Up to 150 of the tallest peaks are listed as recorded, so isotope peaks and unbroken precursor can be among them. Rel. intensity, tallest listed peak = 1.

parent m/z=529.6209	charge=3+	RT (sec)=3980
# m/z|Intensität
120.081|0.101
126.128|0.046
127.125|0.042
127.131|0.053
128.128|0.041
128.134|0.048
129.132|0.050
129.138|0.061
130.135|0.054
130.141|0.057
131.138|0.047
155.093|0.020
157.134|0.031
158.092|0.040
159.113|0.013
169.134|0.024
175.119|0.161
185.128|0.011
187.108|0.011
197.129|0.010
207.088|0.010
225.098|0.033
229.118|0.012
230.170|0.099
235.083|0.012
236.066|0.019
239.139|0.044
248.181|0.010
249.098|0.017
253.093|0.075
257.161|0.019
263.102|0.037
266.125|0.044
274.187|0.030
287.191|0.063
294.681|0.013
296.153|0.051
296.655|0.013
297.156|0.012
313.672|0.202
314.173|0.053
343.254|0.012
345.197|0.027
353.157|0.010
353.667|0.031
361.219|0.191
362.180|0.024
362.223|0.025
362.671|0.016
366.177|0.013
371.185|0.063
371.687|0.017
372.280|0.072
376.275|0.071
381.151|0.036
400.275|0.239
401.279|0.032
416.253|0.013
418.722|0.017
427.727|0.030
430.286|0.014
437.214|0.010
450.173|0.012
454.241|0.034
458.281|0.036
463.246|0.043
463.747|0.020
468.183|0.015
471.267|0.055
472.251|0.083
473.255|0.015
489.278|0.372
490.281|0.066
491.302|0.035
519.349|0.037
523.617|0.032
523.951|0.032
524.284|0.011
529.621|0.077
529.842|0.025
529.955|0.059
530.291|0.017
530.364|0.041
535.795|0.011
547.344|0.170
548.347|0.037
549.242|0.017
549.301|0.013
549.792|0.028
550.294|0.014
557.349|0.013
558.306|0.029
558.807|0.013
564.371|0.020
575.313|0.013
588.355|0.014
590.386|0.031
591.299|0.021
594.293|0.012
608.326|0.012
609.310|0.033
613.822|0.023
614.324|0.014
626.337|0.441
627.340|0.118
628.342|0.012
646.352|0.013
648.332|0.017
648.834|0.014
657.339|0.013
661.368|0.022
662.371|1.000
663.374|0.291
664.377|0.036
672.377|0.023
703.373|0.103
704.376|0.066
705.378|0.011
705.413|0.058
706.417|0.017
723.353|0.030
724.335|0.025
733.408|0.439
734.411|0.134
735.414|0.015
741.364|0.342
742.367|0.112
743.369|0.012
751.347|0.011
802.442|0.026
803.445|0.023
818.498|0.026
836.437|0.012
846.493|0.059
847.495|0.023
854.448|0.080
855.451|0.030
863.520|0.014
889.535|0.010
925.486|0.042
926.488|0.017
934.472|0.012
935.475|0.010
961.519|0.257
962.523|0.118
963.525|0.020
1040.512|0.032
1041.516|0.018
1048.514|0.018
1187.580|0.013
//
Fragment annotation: y1 (175.119); y2 (274.187); y3 (361.219); y4 (489.278); y5 (626.337); y5(2+) (313.672); y6 (741.364); y6(2+) (371.185); y7 (854.448); y7(2+) (427.727); y8 (925.486); y8(2+) (463.246); y9 (1040.512); y10 (1187.580); y10(2+) (594.293); b1 (287.191); b2 (400.275); b3 (547.344); b4 (662.371); b5 (733.408); b6 (846.493); b7 (961.519); b8(2+) (549.792); b9(2+) (613.822); b10(2+) (657.339); y1-NH3 (158.092); y2-NH3 (257.161); y4-H2O (471.267); y4-NH3 (472.251); y5-H2O (608.326); y5-NH3 (609.310); y6-H2O (723.353); y6-NH3 (724.335); y6-H2O(2+) (362.180); y6-NH3(2+) (362.671); y7-H2O (836.437); y7-H2O(2+) (418.722); y8-H2O(2+) (454.241); b10-H2O(2+) (648.332); a2 (372.280); a3 (519.349); a5 (705.413); a6 (818.498); precursor-H2O(3+) (523.617); precursor(3+) (529.621); int AL-CO (157.134); int SV-CO (159.113); int AL (185.128); int SV (187.108); int DH-CO (225.098); int LD (229.118); int DH (253.093); int FD (263.102); int HQ (266.125); int HQS (353.157); int LDH (366.177); int DHQ (381.151); int ALDH (437.214); int DHQS (468.183); immonium F (120.081); intact tag (230.170); reporter ion (126.128); reporter ion (127.125); reporter ion (127.131); reporter ion (128.128); reporter ion (128.134); reporter ion (129.132); reporter ion (129.138); reporter ion (130.135); reporter ion (130.141); reporter ion (131.138); y5(2+) 13C (314.173); y3 13C (362.223); y6(2+) 13C (371.687); b2 13C (401.279); y8(2+) 13C (463.747); y4-NH3 13C (473.255); y4 13C (490.281); precursor-H2O(3+) 13C (523.951); precursor-H2O(3+) 13C2 (524.284); precursor(3+) 13C (529.955); precursor(3+) 13C2 (530.291); b3 13C (548.347); b8(2+) 13C (550.294); b9(2+) 13C (614.324); y5 13C (627.340); y5 13C2 (628.342); b10-H2O(2+) 13C (648.834); b4 13C (663.374); b4 13C2 (664.377); a5 13C (706.417); b5 13C (734.411); b5 13C2 (735.414); y6 13C (742.367); y6 13C2 (743.369); b6 13C (847.495); y7 13C (855.451); y8 13C (926.488); b7 13C (962.523); b7 13C2 (963.525); y9 13C (1041.516)
Possible sequences:
1. (tmt)-GLFDALDHQSVR | very high
Modifications: a TMT 6/10/11-plex tag on the N-terminus | Calculated mass: 1585.8415 Da | Error: -0.4 ppm | Explained intensity: 87% | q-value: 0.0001 | Measured neutral mass: 1585.841 Da

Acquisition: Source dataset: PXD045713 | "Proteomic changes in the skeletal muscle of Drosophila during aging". Origin (species): Drosophila melanogaster. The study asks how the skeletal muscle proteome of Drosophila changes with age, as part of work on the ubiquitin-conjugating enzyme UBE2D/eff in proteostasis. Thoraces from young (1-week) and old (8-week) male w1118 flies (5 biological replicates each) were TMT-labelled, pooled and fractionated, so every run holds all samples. Conditions of this sample: run type: fraction series; strain: w1118; material: thorax (skeletal muscle), male; mixed conditions: age 1 week and 8 weeks; fraction: 6. For digestion, trypsin was used. Instrument: Orbitrap Fusion; fragmentation: HCD.